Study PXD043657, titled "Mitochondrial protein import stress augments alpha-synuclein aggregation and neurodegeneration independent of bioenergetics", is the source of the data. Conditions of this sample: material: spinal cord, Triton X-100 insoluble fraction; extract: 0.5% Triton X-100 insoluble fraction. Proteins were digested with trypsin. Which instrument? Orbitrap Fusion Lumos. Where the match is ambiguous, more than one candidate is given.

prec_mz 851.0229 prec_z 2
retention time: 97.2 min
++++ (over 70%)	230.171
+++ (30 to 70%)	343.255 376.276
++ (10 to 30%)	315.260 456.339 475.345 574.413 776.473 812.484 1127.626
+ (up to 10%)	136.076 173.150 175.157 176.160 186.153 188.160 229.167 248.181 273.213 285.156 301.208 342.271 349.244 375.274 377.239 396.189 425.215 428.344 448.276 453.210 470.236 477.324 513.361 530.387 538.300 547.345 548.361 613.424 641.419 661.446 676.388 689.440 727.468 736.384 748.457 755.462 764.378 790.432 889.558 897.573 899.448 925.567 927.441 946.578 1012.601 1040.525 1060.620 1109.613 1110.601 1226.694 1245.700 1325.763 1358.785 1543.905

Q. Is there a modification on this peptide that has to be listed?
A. Yes, the peptide is modified: a TMT 6/10/11-plex tag on the N-terminus and a TMT 6/10/11-plex tag on K12.

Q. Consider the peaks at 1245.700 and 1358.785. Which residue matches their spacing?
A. The separation is 113.085, consistent with leucine or isoleucine (L/I) at residue mass 113.084.

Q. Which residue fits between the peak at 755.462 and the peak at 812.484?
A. The two peaks differ by 57.022; this matches glycine (G), residue mass 57.021.

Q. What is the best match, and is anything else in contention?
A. (tmt)-ILGQNGISDVVK(tmt)
Match confidence: 99%

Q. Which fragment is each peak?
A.
| m/z | ion |
|---|---|
| 230.171 | cleaved tag |
| 376.276 | y1 |
| 343.255 | b1 |
| 315.260 | a1 |
| 574.413 | y3 |
| 456.339 | b2 |
| 1127.626 | b9 |
| 475.345 | y2 |
| 812.484 | b6 |
| 776.473 | y5 |
| 513.361 | b3 |
| 755.462 | b5 |
| 641.419 | b4 |
| 613.424 | a4 |
| 897.573 | a7 |
| 925.567 | b7 |
| 689.440 | y4 |
| 946.578 | y7 |
| 1245.700 | y10 |
| 1358.785 | y11 |
| 1110.601 | b9-NH3 |
| 1060.620 | y8 |
| 428.344 | a2 |
| 1226.694 | b10 |
| 727.468 | a5 |
| 285.156 | int NGI |
| 889.558 | y6 |
| 1012.601 | b8 |
| 1325.763 | b11 |
| 1109.613 | b9-H2O |

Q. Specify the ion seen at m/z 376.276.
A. What appears at m/z 376.276 is y1, namely the last residue (K), charge 1+.

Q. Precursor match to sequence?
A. With a calculated m/z of 851.0192, the error comes to +4.4 ppm.

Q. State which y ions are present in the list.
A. y1, y2, y3, y4, y5, y6, y7, y8, y10 and y11.